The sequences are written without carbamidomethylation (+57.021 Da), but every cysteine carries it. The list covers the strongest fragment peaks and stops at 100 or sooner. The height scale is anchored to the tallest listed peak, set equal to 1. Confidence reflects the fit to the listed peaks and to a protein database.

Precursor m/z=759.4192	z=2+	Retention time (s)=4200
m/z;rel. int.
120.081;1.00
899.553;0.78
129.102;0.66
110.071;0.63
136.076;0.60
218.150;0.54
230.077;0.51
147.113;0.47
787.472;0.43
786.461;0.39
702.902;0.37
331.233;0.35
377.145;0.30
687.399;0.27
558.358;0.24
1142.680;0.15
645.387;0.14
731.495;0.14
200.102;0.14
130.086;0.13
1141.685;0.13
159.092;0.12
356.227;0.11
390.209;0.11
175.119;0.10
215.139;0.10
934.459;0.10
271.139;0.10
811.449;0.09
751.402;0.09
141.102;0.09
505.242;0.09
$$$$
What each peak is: 120.081 = immonium F, 129.102 = y1-H2O, 130.086 = y1-NH3, 147.113 = y1, 218.150 = y2, 230.077 = b2, 331.233 = y3, 356.227 = K[GG]L internal, 377.145 = b3, 505.242 = DFK[GG] internal, 558.358 = y5, 687.399 = y6, 786.461 = y7, 899.553 = y8, 1141.685 = y9, 1142.680 = y9 13C
Proposed peptide: NDFK[GG]LVENILAK
Confidence: almost certain, 99%
Not ruled out: -
PTMs: a diglycine remnant of ubiquitin on K4 | Theoretical neutral mass: 1516.8249 Da | Bond coverage: 9 of 11 | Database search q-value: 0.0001 | Source protein: Phosphatidylinositol 3,4,5-trisphosphate-dependent Rac exchanger 1 protein (Prex1, Q69ZK0) | Organism: Mus musculus | Measured neutral mass: 1516.824 Da | Stretches of unproven order: N1-D2, N8-I9

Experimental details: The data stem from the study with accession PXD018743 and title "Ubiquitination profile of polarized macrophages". The sample was taken from Mus musculus. Sample conditions: material: macrophages; treatment: lipopolysaccharide; extract: K-ε-GG ubiquitin remnant peptide enrichment. Digestion protease: trypsin. Run on Q Exactive, fragmented with HCD.